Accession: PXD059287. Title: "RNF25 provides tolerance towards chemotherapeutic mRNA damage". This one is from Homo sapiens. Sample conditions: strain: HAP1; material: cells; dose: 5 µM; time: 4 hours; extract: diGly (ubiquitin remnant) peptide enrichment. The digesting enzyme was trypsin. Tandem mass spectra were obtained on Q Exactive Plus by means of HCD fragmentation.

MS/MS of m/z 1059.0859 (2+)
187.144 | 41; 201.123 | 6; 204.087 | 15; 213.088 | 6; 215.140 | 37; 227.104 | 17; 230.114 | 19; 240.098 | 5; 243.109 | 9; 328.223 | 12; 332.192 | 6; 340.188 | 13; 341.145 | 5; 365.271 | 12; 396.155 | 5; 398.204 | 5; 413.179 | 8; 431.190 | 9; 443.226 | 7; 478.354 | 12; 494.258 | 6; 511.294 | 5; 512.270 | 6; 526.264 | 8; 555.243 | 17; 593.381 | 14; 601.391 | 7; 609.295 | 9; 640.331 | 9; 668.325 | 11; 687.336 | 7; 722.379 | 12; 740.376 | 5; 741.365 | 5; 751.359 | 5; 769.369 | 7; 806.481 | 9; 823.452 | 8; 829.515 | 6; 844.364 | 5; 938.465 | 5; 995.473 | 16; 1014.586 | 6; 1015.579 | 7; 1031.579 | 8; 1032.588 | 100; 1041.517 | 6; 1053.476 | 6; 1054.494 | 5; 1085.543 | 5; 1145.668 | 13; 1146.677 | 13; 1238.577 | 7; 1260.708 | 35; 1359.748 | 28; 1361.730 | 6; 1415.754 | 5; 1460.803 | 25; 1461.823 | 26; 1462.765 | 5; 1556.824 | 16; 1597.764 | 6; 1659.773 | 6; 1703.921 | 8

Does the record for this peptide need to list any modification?
Yes, the peptide is modified: a SILAC label on K19.

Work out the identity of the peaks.
365.271 -> y3 +TLK[Label:2H(4)], 478.354 -> y4 +I, 593.381 -> y5 +D, 1032.588 -> y9, 1145.668 -> y10 +I, 1260.708 -> y11 +D, 1460.803 -> y13 +TV, 215.140 -> b2 +TI, 328.223 -> b3 +L, 1014.586 -> y9-H2O, 511.294 -> b5-H2O, 512.270 -> b5-NH3, 640.331 -> b6-NH3, 187.144 -> a2, 201.123 -> internal LS, 227.104 -> internal PE, 230.114 -> internal QT, 243.109 -> internal NQ, 340.188 -> internal IPE, 341.145 -> internal PEN, 431.190 -> internal SNQT, 443.226 -> internal LSNQ, 555.243 -> internal PENVD, 668.325 -> internal PENVDI, 1146.677 -> y10 iso1

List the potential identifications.
- TILSNQTVDIPENVDITLK[Label:2H(4)], very strong

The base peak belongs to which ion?
The m/z 1032.588 peak is y9, meaning the last 9 residues (PENVDITLK), charge 1+.

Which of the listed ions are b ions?
b2 and b3.

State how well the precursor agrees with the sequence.
Against the calculated m/z of 1059.0855, the error is +0.3 ppm.

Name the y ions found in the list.
y3, y4, y5, y9, y10, y11 and y13.